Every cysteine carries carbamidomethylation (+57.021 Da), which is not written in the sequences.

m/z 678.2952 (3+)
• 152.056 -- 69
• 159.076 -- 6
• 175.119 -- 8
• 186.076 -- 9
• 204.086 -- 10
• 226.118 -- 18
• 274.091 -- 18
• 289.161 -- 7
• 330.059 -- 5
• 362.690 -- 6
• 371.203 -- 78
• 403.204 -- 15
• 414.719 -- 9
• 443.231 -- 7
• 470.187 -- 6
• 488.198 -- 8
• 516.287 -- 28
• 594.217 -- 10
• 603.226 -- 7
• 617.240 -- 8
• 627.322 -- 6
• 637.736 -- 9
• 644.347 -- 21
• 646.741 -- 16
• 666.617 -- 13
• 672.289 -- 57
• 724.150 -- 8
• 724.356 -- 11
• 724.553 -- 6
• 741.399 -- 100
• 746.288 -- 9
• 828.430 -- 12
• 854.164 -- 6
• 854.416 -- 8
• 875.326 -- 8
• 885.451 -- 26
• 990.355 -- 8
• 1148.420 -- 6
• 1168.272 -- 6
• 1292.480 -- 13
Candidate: DDKEEEEDGTGSPQLNNR, probability 99%
PTMs: none
Molecular formula: C79H125N25O38
Calculated monoisotopic mass: 2031.8617 Da
Bond coverage: 13 of 17
Stretches of unproven order: D1-E4, G9-T10
Assigned peaks:
- y1+, 175.119
- y2+, 289.161
- y3+, 403.204
- y4+, 516.287
- y5+, 644.347
- y6+, 741.399
- y6++, 371.203
- y7+, 828.430
- y7++, 414.719
- y8+, 885.451
- y8++, 443.231
- b4+, 488.198
- b5+, 617.240
- b6+, 746.288
- b7+, 875.326
- b8+, 990.355
- b10+, 1148.420
- b11++, 603.226
- b12+, 1292.480
- b12++, 646.741
- y5-NH3+, 627.322
- y6-NH3++, 362.690
- b4-H2O+, 470.187
- b11-H2O++, 594.217
- b12-H2O++, 637.736
- precursor-H2O+++, 672.289
- int GT, 159.076
- int PQ, 226.118

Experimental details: The sample was digested using trypsin. Frag. method: HCD.